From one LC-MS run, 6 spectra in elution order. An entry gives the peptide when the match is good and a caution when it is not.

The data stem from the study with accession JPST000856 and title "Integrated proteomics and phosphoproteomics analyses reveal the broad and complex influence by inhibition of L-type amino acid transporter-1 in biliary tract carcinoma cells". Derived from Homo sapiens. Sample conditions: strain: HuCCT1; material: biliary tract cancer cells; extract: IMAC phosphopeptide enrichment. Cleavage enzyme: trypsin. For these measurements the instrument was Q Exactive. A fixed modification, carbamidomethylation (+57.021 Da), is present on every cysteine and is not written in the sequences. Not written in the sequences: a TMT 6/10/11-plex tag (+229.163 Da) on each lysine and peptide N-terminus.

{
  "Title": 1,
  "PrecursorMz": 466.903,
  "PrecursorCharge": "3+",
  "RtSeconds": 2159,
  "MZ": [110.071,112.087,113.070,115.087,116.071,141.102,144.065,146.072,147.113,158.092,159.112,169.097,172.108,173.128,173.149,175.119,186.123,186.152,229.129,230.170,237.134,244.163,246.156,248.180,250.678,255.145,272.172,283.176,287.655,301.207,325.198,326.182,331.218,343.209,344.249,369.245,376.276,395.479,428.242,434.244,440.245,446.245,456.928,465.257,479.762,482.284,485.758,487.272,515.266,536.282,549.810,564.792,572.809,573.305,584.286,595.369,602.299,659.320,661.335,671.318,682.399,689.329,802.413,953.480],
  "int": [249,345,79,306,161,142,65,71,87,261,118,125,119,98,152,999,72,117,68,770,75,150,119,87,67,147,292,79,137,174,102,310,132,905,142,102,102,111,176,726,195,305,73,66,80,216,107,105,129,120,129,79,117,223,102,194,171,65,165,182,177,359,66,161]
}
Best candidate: TDS(ph)SSLRPAR (likely, 75%) / TDSS(ph)SLRPAR (unlikely, 20%)
Precursor neutral mass: 1397.687 Da
Explained peaks (first sequence): 175.119 is y(1), 246.156 is y(2), 343.209 is y(3), 172.108 is y(3)++, 331.218 is b(1), 446.245 is b(2), 158.092 is y(1)-NH3, 229.129 is y(2)-NH3, 325.198 is y(3)-H2O, 326.182 is y(3)-NH3, 482.284 is y(4)-NH3, 595.369 is y(5)-NH3, 682.399 is y(6)-NH3, 485.758 is y(9)-H3PO4++, 515.266 is b(3)-H3PO4, 602.299 is b(4)-H3PO4, 689.329 is b(5)-H3PO4, 802.413 is b(6)-H3PO4, 479.762 is b(7)-H3PO4++, 434.244 is prec-H3PO4+++, 141.102 is int(PA-CO), 169.097 is int(PA), 112.087 is immonium R-NH3, 230.170 is whole tag

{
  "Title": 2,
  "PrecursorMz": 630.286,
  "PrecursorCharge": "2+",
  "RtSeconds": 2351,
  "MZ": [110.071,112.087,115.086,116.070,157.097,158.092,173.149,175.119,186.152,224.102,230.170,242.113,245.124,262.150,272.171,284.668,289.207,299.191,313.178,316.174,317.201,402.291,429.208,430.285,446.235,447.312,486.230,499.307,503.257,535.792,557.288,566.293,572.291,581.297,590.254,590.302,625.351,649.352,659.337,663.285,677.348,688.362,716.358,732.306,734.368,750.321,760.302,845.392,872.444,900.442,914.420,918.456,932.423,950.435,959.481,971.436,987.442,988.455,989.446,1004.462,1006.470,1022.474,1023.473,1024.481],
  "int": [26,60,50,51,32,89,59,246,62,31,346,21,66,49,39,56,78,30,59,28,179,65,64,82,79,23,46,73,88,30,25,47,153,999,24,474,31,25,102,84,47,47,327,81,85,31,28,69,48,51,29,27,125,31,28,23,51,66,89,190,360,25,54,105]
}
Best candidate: SIS(ph)CGPSSR (confident, 99%)
PTMs: phosphorylation on S3; Chemical formula: C44[13C]4H84N14[15N]O20PS; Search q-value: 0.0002; Precursor neutral mass: 1258.557 Da
Explained peaks: 175.119 is y(1), 262.150 is y(2), 446.235 is y(4), 503.257 is y(5), 663.285 is y(6), 317.201 is b(1), 430.285 is b(2), 158.092 is y(1)-NH3, 245.124 is y(2)-NH3, 429.208 is y(4)-NH3, 486.230 is y(5)-NH3, 732.306 is y(7)-H3PO4, 845.392 is y(8)-H3PO4, 499.307 is b(3)-H3PO4, 659.337 is b(4)-H3PO4, 716.358 is b(5)-H3PO4, 900.442 is b(7)-H3PO4, 289.207 is a(1), 402.291 is a(2), 581.297 is prec-H3PO4++, 224.102 is int(GPS-H2O), 242.113 is int(GPS), 112.087 is immonium R-NH3, 230.170 is whole tag

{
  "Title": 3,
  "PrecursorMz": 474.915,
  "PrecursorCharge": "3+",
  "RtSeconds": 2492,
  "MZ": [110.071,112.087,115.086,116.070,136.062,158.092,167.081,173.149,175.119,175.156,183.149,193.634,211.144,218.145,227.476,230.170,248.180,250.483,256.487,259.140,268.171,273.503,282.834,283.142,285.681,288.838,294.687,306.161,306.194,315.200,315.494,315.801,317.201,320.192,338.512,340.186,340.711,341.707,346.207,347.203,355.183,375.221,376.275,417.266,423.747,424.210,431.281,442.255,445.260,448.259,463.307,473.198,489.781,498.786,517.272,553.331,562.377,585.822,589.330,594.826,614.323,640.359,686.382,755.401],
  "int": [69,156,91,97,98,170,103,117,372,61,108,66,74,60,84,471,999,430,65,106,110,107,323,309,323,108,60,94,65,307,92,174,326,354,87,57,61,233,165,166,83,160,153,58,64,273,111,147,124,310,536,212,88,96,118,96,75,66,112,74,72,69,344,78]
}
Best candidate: SPRS(ph)PLEATR (confident, 99%)
PTMs: phosphorylation on S4; Chemical formula: C54[13C]4H101N17[15N]O21P; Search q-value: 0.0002; Precursor neutral mass: 1421.723 Da
Explained peaks: 175.119 is y(1), 347.203 is y(3), 589.330 is y(5), 686.382 is y(6), 317.201 is b(1), 285.681 is b(3)++, 158.092 is y(1)-NH3, 259.140 is y(2)-NH3, 755.401 is y(7)-H3PO4, 553.331 is b(3)-NH3, 320.192 is b(4)-H3PO4++, 489.781 is b(7)-H3PO4++, 442.255 is prec-H3PO4+++, 340.186 is int(PLE), 112.087 is immonium R-NH3, 230.170 is whole tag

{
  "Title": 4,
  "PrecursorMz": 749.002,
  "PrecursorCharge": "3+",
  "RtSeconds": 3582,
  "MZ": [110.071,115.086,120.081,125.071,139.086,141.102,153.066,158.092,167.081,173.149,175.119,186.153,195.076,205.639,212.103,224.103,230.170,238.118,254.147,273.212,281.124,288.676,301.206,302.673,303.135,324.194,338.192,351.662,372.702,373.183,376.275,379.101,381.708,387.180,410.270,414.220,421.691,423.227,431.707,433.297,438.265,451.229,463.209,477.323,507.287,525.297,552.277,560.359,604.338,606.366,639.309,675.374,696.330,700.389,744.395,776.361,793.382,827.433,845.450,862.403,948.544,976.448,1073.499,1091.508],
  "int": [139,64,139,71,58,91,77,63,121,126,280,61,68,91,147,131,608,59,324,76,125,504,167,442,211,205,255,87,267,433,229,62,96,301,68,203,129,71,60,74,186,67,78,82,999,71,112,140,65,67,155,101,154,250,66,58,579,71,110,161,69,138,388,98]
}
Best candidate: AHS(ph)PASTLPNS(ph)PGSTFER (confident, 99%)
PTMs: phosphorylation on S3 and phosphorylation on S11; Chemical formula: C87[13C]4H144N25[15N]O36P2; Precursor neutral mass: 2243.984 Da
Explained peaks: 175.119 is y(1), 451.229 is y(3), 552.277 is y(4), 639.309 is y(5), 696.330 is y(6), 793.382 is y(7), 301.206 is b(1), 438.265 is b(2), 303.135 is b(3)++, 351.662 is b(4)++, 387.180 is b(5)++, 158.092 is y(1)-NH3, 776.361 is y(7)-NH3, 862.403 is y(8)-H3PO4, 431.707 is y(8)-H3PO4++, 976.448 is y(9)-H3PO4, 1073.499 is y(10)-H3PO4, 507.287 is b(3)-H3PO4, 254.147 is b(3)-H3PO4++, 604.338 is b(4)-H3PO4, 302.673 is b(4)-H3PO4++, 675.374 is b(5)-H3PO4, 338.192 is b(5)-H3PO4++, 381.708 is b(6)-H3PO4++, 421.691 is b(6)-H2O++, 273.212 is a(1), 410.270 is a(2), 212.103 is int(PN), 379.101 is int(PNS(ph)), 110.071 is immonium H, 120.081 is immonium F, 230.170 is whole tag

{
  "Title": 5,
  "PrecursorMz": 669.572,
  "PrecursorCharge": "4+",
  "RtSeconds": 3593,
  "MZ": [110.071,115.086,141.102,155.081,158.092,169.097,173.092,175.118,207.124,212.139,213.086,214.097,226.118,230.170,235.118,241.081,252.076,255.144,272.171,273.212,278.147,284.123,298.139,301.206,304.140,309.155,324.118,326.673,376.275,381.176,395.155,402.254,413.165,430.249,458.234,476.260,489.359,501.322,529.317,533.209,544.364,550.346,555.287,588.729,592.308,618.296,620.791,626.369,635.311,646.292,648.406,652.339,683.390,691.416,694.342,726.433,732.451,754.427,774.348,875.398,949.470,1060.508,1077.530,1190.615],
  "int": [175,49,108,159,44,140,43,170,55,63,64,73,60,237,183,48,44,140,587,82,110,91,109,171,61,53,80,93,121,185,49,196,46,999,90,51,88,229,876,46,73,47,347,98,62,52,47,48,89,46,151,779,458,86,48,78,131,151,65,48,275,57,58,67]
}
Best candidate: AEVPGATGGDS(ph)PHLQPAEPPGEPR (likely, 75%) / AEVPGAT(ph)GGDSPHLQPAEPPGEPR (unlikely, 20%)
Precursor neutral mass: 2674.259 Da
Explained peaks (first sequence): 175.118 is y(1), 272.171 is y(2), 458.234 is y(4), 555.287 is y(5), 278.147 is y(5)++, 652.339 is y(6), 326.673 is y(6)++, 949.470 is y(9), 1077.530 is y(10), 1190.615 is y(11), 301.206 is b(1), 430.249 is b(2), 529.317 is b(3), 626.369 is b(4), 683.390 is b(5), 754.427 is b(6), 158.092 is y(1)-NH3, 255.144 is y(2)-NH3, 635.311 is y(6)-NH3, 1060.508 is y(10)-NH3, 694.342 is b(13)-H3PO4++, 273.212 is a(1), 402.254 is a(2), 501.322 is a(3), 726.433 is a(6), 141.102 is int(PA-CO), 155.081 is int(PG), 169.097 is int(PA), 173.092 is int(AT), 207.124 is int(PH-CO), 226.118 is int(QP), 235.118 is int(PH), 284.123 is int(PGE), 298.139 is int(PAE), 381.176 is int(EPPG), 476.260 is int(PHLQ), 110.071 is immonium H, 230.170 is whole tag

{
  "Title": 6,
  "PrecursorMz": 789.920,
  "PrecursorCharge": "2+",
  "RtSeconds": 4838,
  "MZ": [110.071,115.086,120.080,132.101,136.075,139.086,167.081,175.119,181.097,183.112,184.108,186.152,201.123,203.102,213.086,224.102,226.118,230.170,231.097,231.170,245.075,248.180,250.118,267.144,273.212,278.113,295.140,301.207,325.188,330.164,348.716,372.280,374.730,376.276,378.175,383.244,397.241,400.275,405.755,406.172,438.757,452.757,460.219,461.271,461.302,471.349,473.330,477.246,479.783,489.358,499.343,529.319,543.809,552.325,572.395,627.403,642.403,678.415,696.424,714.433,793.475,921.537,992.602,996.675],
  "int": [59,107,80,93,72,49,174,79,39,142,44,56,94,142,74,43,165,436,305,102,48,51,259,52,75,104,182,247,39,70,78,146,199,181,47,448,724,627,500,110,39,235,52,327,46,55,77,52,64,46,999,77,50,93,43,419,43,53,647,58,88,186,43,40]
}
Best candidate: AVVQS(ph)PQVTEVL (confident, 99%)
PTMs: phosphorylation on S5; Chemical formula: C64[13C]4H117N15[15N]O24P; Precursor neutral mass: 1577.825 Da
Explained peaks: 132.101 is y(1), 231.170 is y(2), 301.207 is b(1), 400.275 is b(2), 499.343 is b(3), 627.403 is b(4), 696.424 is b(5)-H3PO4, 793.475 is b(6)-H3PO4, 921.537 is b(7)-H3PO4, 273.212 is a(1), 372.280 is a(2), 471.349 is a(3), 325.188 is int(PQV), 330.164 is int(VTE), 230.170 is whole tag